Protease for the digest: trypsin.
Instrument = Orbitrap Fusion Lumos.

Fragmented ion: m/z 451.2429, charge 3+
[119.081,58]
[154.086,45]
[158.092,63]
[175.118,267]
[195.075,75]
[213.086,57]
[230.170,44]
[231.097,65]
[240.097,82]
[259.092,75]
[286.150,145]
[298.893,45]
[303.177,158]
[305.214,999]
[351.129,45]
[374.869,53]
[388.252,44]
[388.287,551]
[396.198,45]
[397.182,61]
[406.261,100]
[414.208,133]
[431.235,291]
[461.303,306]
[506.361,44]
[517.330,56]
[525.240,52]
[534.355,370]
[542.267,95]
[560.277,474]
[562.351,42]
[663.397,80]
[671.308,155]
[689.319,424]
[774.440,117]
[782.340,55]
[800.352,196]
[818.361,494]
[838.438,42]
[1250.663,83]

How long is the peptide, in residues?
The peptide has 8 residues.

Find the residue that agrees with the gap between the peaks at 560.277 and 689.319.
The peaks are 129.042 apart, matching glutamate (E) with residue mass 129.043.

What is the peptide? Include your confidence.
* TK[+304.2071]EEEQQR 0.99

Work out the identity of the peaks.
158.092 y1-NH3, 175.118 y1, 231.097 int EE-CO, 259.092 int EE, 286.150 y2-NH3, 303.177 y2, 305.214 intact tag, 414.208 y3-NH3, 431.235 y3, 506.361 a2, 517.330 b2-NH3, 534.355 b2, 542.267 y4-H2O, 560.277 y4, 562.351 int K[+304.2071]E, 663.397 b3, 671.308 y5-H2O, 689.319 y5, 800.352 y6-H2O, 818.361 y6, 1250.663 y7

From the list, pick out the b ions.
b2 and b3.

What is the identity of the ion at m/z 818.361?
m/z 818.361 is y6: the last 6 residues (EEEQQR), charge 1+.